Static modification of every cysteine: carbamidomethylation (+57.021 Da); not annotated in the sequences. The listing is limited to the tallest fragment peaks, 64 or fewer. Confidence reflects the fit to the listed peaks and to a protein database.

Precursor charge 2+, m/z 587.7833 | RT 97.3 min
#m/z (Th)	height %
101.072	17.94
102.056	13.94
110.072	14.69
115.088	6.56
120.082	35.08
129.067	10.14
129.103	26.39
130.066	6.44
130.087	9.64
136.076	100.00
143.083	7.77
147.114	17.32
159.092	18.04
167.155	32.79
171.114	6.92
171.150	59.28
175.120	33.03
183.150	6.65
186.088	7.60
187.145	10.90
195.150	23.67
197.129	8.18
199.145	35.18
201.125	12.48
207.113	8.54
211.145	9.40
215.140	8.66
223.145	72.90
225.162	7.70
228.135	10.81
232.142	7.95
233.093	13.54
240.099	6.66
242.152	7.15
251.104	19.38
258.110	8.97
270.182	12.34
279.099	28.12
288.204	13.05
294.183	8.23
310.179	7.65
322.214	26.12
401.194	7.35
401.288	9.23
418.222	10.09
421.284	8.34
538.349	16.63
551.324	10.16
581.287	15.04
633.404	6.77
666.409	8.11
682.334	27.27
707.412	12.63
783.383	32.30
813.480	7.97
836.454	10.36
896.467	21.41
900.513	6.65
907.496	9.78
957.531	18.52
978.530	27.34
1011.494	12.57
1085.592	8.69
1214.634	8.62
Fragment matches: immonium Y = 136.076 | immonium W = 159.092 | y1 = 175.120 | y2 = 232.142 | a2 = 251.104 | b2 = 279.099 | y3-NH3 = 401.194 | y3 = 418.222 | y4 = 581.287 | y5 = 682.334 | y6 = 783.383 | y7 = 896.467 | y8 = 1011.494
Match: YDLTTYWGR, 99%
Mods: none
Matched intensity: 30%
Bond coverage: 8 of 8

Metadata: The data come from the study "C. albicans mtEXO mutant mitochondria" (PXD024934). The sample material stems from Candida albicans. Experimental condition: material: isolated mitochondria; extract: FASP trypsin digest. Protein digestion was performed with trypsin. Which instrument and fragmentation? LTQ Orbitrap Elite and HCD.